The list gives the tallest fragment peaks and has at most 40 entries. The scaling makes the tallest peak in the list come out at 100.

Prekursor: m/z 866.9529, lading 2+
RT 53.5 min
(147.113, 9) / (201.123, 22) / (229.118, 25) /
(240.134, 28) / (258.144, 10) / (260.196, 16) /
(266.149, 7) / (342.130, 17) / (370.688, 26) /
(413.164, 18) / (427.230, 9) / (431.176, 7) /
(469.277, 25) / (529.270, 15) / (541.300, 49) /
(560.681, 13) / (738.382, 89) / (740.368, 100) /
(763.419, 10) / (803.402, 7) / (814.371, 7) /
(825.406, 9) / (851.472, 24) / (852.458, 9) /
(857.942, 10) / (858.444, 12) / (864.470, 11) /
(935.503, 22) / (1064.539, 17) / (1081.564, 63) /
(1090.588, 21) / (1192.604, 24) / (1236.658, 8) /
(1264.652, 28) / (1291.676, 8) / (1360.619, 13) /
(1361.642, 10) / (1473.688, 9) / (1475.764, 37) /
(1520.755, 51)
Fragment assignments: 147.113 = y_1 +K, 260.196 = y_2 +L, 763.419 = y_7, 864.470 = y_8 +T, 935.503 = y_9 +A, 1064.539 = y_10 +E, 1192.604 = y_11 +Q, 1291.676 = y_12 +V, 1475.764 = y_14 +PS, 738.382 = y_14^2, 258.144 = b_2 +KE, 541.300 = b_5 +PSV, 529.270 = b_10^2, 1360.619 = b_13 +TSD, 1473.688 = b_14 +I, 240.134 = b_2-18, 857.942 = p-18^2, 858.444 = p-17^2, 201.123 = DI-28 internal, 229.118 = DI internal
Rank 1: KEPSVQEATSTSDILK
Confidence: 0.99
Modified residues: none; Error: +1.3 ppm; Protein match: Serine/arginine repetitive matrix protein 1 (SRRM1, Q8IYB3); Taxon: Homo sapiens; Residues the ladder does not order: K1-E2, P3-S4, T11-D13

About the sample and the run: organism=Homo sapiens. Conditions of this sample: strain: NB4; material: cells; medium: RPMI-1640; method: label-free nanoLC-MS/MS, Q Exactive, Top10 HCD. How were the ions fragmented? By HCD.